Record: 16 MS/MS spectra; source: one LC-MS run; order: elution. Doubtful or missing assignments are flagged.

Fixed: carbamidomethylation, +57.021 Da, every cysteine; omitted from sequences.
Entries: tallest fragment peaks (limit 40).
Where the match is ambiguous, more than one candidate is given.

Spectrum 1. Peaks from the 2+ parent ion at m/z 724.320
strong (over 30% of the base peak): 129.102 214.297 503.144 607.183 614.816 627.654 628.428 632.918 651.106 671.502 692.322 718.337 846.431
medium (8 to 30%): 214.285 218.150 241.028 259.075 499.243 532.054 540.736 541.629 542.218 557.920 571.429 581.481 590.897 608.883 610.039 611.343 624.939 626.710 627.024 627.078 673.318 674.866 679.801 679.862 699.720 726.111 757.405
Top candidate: [-17.0265]-QM[+15.9949]EDVKGDEAQAK
Conf.: high
Modified residues: cyclisation to pyroglutamate on the N-terminus and oxidation on M2; Protein match: Cingulin-like protein 1 (Cgnl1, Q6AW69); Position in protein: 847-859; Observed mass: 1446.625 Da; Residues whose order the peaks leave open: Q1-M2, E3-D4, G7-Q11, A12-K13
Peak assignments: y2 = 218.150, y7 = 718.337, y8 = 846.431, b2 = 259.075, b4 = 503.144, y1-H2O = 129.102, precursor-CH4SO^2 = 692.322

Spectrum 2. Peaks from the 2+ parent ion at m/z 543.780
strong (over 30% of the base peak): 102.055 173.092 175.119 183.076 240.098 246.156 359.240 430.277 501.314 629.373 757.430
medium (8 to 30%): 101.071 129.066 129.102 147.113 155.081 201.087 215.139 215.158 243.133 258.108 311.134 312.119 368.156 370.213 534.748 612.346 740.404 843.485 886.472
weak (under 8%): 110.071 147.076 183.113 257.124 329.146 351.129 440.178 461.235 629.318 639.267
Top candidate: EAEQQAALAR
Conf.: very high
Modified residues: none; Protein match: Smoothelin (Smtn, Q921U8); Position in protein: 72-81; Observed mass: 1085.545 Da; Residues whose order the peaks leave open: E1-A2
Peak assignments: y1 = 175.119, y2 = 246.156, y3 = 359.240, y4 = 430.277, y5 = 501.314, y6 = 629.373, y7 = 757.430, y8 = 886.472, b2 = 201.087, y6-NH3 = 612.346, y7-NH3 = 740.404, b2-H2O = 183.076, b3-H2O = 312.119, b4-H2O = 440.178, b6-H2O = 639.267, a1 = 102.055, a2 = 173.092, EQ-H2O internal = 240.098, QQ internal = 257.124, EQ internal = 258.108, AEQ-H2O internal = 311.134, AEQ internal = 329.146, immonium Q = 101.071

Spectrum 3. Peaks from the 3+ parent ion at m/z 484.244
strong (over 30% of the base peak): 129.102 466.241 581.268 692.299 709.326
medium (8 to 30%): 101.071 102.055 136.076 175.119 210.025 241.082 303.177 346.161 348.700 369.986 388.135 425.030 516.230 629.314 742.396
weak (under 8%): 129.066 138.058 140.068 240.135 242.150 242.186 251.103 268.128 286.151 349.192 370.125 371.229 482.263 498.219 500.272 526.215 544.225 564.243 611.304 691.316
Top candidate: LKEEELQDYQR
Conf.: very high
Modified residues: none; Protein match: Cingulin-like protein 1 (Cgnl1, Q6AW69); Position in protein: 1012-1022; Observed mass: 1449.710 Da; Residues whose order the peaks leave open: L1-K2
Peak assignments: y1 = 175.119, y2 = 303.177, y3 = 466.241, y4 = 581.268, y5 = 709.326, b2 = 242.186, b3 = 371.229, b4 = 500.272, b5 = 629.314, b6 = 742.396, y2-NH3 = 286.151, y4-NH3 = 564.243, y5-H2O = 691.316, y5-NH3 = 692.299, y5-H2O^2 = 346.161, b4-H2O = 482.263, b5-H2O = 611.304, LQ internal = 242.150, EEE-H2O internal = 370.125, EEE internal = 388.135, KEEE internal = 516.230, immonium Q = 101.071, immonium E = 102.055, immonium Y = 136.076

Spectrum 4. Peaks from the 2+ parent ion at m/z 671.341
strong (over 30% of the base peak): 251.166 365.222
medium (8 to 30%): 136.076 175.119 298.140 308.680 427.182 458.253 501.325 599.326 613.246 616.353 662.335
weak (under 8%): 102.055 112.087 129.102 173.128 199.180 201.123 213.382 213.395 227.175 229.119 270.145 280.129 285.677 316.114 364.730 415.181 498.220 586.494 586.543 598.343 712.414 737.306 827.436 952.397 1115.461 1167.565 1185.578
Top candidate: unknown
Observed mass: 1340.667 Da

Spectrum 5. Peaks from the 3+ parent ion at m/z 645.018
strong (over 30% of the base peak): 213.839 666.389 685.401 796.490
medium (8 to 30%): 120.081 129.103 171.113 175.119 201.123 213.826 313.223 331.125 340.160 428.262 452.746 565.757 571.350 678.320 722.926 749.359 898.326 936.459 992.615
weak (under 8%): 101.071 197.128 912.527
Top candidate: GTSDQLPGANPVPKPEVVK
Conf.: high
Modified residues: none; Protein match: Junctional cadherin 5-associated protein (Jcad, Q5DTX6); Position in protein: 778-796; Observed mass: 1932.032 Da; Residues whose order the peaks leave open: G1-Q5, P7-N10, P11-V12, P13-K14, P15-K19
Peak assignments: y5 = 571.350, y7 = 796.490, y9 = 992.615, y13^2 = 666.389, y14^2 = 722.926, y1-H2O = 129.103, SDQ internal = 331.125, PGAN internal = 340.160, immonium Q = 101.071

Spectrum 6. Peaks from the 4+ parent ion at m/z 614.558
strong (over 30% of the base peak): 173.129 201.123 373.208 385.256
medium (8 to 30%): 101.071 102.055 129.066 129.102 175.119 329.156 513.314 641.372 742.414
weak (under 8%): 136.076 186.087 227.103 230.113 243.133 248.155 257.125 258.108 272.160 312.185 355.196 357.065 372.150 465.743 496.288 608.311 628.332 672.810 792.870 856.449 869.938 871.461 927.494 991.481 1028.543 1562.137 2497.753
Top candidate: SLAGQDQEEQKLEQETQQPLR
Conf.: high
Modified residues: none; Protein match: Nestin (Nes, Q6P5H2); Position in protein: 1032-1052; Observed mass: 2454.203 Da; Residues whose order the peaks leave open: S1-L2, G4-Q14, P19-L20
Peak assignments: y1 = 175.119, y3 = 385.256, y4 = 513.314, y5 = 641.372, y6 = 742.414, y7 = 871.461, b2 = 201.123, b3 = 272.160, y4-NH3 = 496.288, y14-NH3^2 = 869.938, y16-NH3^2 = 991.481, a2 = 173.129, AG internal = 129.066, GQ internal = 186.087, TQ internal = 230.113, LE internal = 243.133, QQ internal = 257.125, QE internal = 258.108, QDQ internal = 372.150, immonium Q = 101.071, immonium E = 102.055

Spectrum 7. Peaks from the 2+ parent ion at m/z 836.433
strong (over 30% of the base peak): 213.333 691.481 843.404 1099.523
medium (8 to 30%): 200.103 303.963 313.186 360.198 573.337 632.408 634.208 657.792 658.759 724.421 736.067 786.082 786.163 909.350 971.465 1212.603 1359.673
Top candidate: GAALFLQQGNSPQGQR
Conf.: high
Modified residues: none; Protein match: Protein phosphatase Slingshot homolog 1 (Ssh1, Q76I79); Position in protein: 47-62; Observed mass: 1670.851 Da; Residues whose order the peaks leave open: G1-A3, G9-Q13, G14-R16
Peak assignments: y3 = 360.198, y8 = 843.404, y9 = 971.465, y10 = 1099.523, y11 = 1212.603, y12 = 1359.673, b3 = 200.103, b4 = 313.186, b6 = 573.337

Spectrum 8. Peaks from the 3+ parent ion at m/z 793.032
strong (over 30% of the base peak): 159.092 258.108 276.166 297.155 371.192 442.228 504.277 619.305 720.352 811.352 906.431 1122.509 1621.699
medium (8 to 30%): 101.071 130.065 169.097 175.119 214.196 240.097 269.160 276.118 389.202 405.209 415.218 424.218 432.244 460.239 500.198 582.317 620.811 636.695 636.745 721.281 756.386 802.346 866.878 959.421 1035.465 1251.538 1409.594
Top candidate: SSTLAPAQPDGTESEWTDVETR
Conf.: very high
Modified residues: none; Protein match: Kinesin-like protein KIF23 (Kif23, E9Q5G3); Position in protein: 904-925; Observed mass: 2376.074 Da; Residues whose order the peaks leave open: S1-T3, P6-Q8, P9-T12
Peak assignments: y1 = 175.119, y2 = 276.166, y3 = 405.209, y4 = 504.277, y5 = 619.305, y6 = 720.352, y7 = 906.431, y8 = 1035.465, y9 = 1122.509, y10 = 1251.538, y14 = 1621.699, y14^2 = 811.352, y17^2 = 959.421, b3 = 276.118, b4 = 389.202, b5 = 460.239, b8 = 756.386, y14-H2O^2 = 802.346, y15-NH3^2 = 866.878, b3-H2O = 258.108, b4-H2O = 371.192, b5-H2O = 442.228, a5 = 432.244, AP internal = 169.097, PAQ internal = 297.155, PDGTE internal = 500.198, immonium Q = 101.071, immonium W = 159.092

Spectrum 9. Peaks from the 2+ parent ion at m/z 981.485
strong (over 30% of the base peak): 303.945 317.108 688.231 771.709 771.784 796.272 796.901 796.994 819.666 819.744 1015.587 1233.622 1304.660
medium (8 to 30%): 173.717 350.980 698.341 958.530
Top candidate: SNDDLLAGM[+15.9949]AGGVNVTNGIK
Conf.: low
Observed mass: 1960.955 Da
Peak assignments: y10 = 958.530, y13 = 1233.622, y14 = 1304.660, b3 = 317.108

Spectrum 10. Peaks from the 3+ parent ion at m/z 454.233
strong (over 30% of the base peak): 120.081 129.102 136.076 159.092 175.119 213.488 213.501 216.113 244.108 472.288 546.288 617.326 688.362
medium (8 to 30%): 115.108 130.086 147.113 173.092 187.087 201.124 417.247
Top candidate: GWLSTQAAELER
Conf.: very high
Modified residues: none; Protein match: Nestin (Nes, Q6P5H2); Position in protein: 124-135; Observed mass: 1359.677 Da; Residues whose order the peaks leave open: G1-W2, L3-Q6, L10-E11
Peak assignments: y1 = 175.119, y3 = 417.247, y4 = 546.288, y5 = 617.326, y6 = 688.362, b2 = 244.108, a2 = 216.113, LS internal = 201.124, immonium W = 159.092

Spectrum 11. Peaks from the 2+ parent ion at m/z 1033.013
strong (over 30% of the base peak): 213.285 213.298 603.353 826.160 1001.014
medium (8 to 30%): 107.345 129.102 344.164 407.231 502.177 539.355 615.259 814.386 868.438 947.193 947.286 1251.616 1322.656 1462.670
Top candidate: DVDDGLKAAEEVGYPVM[+15.9949]IK
Conf.: high
Modified residues: oxidation on M17; Protein match: Acetyl-CoA carboxylase 1 (Acaca, Q5SWU9); Position in protein: 292-310; Observed mass: 2064.011 Da; Residues whose order the peaks leave open: D1-D3, D4-G5, A9-Y14, P15-V16, M17-K19
Peak assignments: y3 = 407.231, y5 = 603.353, y11 = 1251.616, y12 = 1322.656, y16^2 = 868.438, b5 = 502.177, b6 = 615.259, b8 = 814.386, b14 = 1462.670, y1-H2O = 129.102, y5-CH4SO = 539.355, precursor-CH4SO^2 = 1001.014, PVM[+15.9949] internal = 344.164

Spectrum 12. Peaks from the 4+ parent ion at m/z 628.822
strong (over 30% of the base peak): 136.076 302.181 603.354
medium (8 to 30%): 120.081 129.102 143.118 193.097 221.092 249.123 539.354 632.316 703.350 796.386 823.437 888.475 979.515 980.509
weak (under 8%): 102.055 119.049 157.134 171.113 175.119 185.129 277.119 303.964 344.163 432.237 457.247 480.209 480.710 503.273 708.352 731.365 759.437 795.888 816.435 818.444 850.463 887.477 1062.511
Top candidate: GYVKDVDDGLKAAEEVGYPVM[+15.9949]IK
Conf.: high
Modified residues: oxidation on M21; Protein match: Acetyl-CoA carboxylase 1 (Acaca, Q5SWU9); Position in protein: 288-310; Observed mass: 2511.259 Da; Residues whose order the peaks leave open: G1-Y2, V3-L10, K11-E14, G17-Y18, P19-K23
Peak assignments: y5 = 603.354, y5^2 = 302.181, y7 = 823.437, b2 = 221.092, b10 = 1062.511, b14^2 = 731.365, b15^2 = 795.888, y1-H2O = 129.102, y5-CH4SO = 539.354, y7-CH4SO = 759.437, a2 = 193.097, PVM[+15.9949] internal = 344.163, PVM[+15.9949]I internal = 457.247, immonium E = 102.055, immonium Y = 136.076
Probably co-isolated: AVCM[+15.9949]LSNTTAIAEAWAR (3+), giving b2 = 171.113, y1 = 175.119, y3 = 432.237, y4 = 503.273, y5 = 632.316, y6 = 703.350, y7 = 816.435, y8 = 887.477

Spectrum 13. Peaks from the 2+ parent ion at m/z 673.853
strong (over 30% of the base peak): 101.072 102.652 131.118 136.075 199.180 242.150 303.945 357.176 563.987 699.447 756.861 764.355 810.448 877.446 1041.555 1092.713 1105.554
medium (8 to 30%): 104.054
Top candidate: LQDIIM[+15.9949]ALEER
Conf.: high
Modified residues: oxidation on M6; Protein match: Inositol 1,4,5-trisphosphate-gated calcium channel ITPR3 (Itpr3, P70227); Position in protein: 1595-1605; Observed mass: 1345.691 Da; Residues whose order the peaks leave open: L1-Q2, M6-R11
Peak assignments: y6 = 764.355, y7 = 877.446, y9 = 1105.554, b2 = 242.150, b3 = 357.176, y9-CH4SO = 1041.555, immonium Q = 101.072, immonium M = 104.054

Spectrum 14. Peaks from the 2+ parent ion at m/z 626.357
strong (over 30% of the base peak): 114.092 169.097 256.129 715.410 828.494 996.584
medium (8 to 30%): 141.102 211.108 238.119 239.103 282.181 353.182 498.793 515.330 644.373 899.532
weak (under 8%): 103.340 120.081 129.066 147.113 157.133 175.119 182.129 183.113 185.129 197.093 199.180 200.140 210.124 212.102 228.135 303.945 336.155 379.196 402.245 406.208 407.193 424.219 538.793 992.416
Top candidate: APSPVKPASLER
Conf.: high
Modified residues: none; Protein match: SH3 and multiple ankyrin repeat domains protein 3 (Shank3, Q4ACU6); Position in protein: 1575-1586; Observed mass: 1250.699 Da; Residues whose order the peaks leave open: A1-P2, V5-E11
Peak assignments: y1 = 175.119, y8 = 899.532, y9 = 996.584, y9^2 = 498.793, b2 = 169.097, b3 = 256.129, b4 = 353.182, b3-H2O = 238.119, a2 = 141.102, a3 = 228.135

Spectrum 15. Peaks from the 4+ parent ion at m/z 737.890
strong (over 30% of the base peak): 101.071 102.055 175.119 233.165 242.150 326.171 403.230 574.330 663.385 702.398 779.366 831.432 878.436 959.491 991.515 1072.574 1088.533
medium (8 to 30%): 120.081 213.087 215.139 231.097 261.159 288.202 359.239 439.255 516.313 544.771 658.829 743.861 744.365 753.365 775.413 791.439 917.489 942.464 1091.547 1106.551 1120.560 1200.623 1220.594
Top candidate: ETIIAHQPTDVESTLLQLQEQNTAIR
Conf.: high
Modified residues: none; Protein match: Cytospin-A (Specc1l, Q2KN98); Position in protein: 230-255; Observed mass: 2947.531 Da; Residues whose order the peaks leave open: E1-T2, I3-T9, V11-L16, E20-Q21, N22-T23
Peak assignments: y1 = 175.119, y2 = 288.202, y3 = 359.239, y5 = 574.330, y7 = 831.432, y8 = 959.491, y9 = 1072.574, y10 = 1200.623, b2 = 231.097, b9 = 991.515, b10 = 1106.551, y8-NH3 = 942.464, b2-H2O = 213.087, b3-H2O = 326.171, b4-H2O = 439.255, b7-H2O = 775.413, b10-H2O = 1088.533, b10-H2O^2 = 544.771, b12-H2O^2 = 658.829, b14-NH3^2 = 753.365, a1 = 102.055, TI internal = 215.139, LQ internal = 242.150, immonium Q = 101.071

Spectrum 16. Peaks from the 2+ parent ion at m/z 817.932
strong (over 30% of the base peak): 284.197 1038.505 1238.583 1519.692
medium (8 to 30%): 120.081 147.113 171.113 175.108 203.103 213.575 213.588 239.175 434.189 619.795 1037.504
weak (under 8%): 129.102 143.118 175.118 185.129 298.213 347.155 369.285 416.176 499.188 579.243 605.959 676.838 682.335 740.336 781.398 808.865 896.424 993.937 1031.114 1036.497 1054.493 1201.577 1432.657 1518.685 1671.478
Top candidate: VALLPSSADVSCLFR
Conf.: very high
Modified residues: only the fixed ones; Protein match: Protein WWC2 (Wwc2, Q6NXJ0); Position in protein: 739-753; Observed mass: 1633.849 Da; Residues whose order the peaks leave open: V1-A2, P5-S6, S7-A8, S11-F14
Peak assignments: y1 = 175.118, y5 = 682.335, y6 = 781.398, y7 = 896.424, y9 = 1054.493, y11 = 1238.583, y11^2 = 619.795, b2 = 171.113, b3 = 284.197, y9-H2O = 1036.497, a2 = 143.118, AL internal = 185.129, ALL internal = 298.213, immonium F = 120.081

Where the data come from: Source organism: Mus musculus. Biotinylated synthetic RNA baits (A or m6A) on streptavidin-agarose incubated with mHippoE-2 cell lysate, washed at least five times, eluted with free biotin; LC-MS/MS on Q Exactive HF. Experimental condition: strain: mHippoE-2; material: hippocampal cell line lysate; extract: RNA pulldown, streptavidin-agarose, biotin elution. Digested with trypsin. Analysis was carried out on Q Exactive HF.